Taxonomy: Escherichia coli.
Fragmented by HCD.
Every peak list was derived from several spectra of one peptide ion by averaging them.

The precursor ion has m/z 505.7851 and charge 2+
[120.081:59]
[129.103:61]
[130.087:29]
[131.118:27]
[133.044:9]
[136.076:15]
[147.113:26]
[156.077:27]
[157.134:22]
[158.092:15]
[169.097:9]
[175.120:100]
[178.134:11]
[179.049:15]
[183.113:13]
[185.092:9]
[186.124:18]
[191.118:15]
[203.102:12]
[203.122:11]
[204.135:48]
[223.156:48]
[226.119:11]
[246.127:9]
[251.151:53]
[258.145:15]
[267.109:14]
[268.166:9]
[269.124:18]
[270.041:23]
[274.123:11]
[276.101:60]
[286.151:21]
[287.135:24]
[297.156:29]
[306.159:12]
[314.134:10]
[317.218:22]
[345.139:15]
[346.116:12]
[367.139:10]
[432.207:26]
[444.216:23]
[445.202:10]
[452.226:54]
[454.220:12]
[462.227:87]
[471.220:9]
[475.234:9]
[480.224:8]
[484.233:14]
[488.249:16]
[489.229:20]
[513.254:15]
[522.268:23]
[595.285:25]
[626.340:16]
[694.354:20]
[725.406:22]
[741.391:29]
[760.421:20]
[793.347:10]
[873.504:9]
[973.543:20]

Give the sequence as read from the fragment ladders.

The neutral mass is 1009.556 Da for the 2+ precursor at m/z 505.7851.

y ladder, starting at 19.018 for water plus a proton, read from the C-terminus:
y1 147.113: +128.095 = K
y2 204.135: +57.022 = G
y3 317.218: +113.083 = L/I
y? 760.421: +443.203 = an unread stretch
y? 873.504: +113.083 = L/I
Going from the last y ion to the whole peptide (MH+): 137.06 = H

b ladder as read from the N-terminus, with a proton (1.007) as the base:
b2 251.151: +250.144 = possibly H + L/I (order not shown)
b? 595.285: +344.134 = an unread stretch
b? 694.354: +99.069 = V
Subtract the last b ion from the whole peptide (MH+, less water): 298.20 = an unread stretch

These steps get as far as HL(344.134 Da)VLGK, leaving the gaps open. Leu and Ile weigh the same, so both are written L.

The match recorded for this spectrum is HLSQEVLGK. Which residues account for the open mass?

SQE weighs 344.133, for the gap of 344.134.
Total: 1009.556 Da calculated, 1009.556 Da from the precursor.

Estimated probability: 0.99
Fragment annotation: 129.103 y1-H2O; 130.087 y1-NH3; 147.113 y1; 186.124 y2-H2O; 204.135 y2; 223.156 a2; 251.151 b2; 317.218 y3; 345.139 internal SQE; 444.216 internal SQEV; 595.285 b5; 694.354 b6; 760.421 y7; 873.504 y8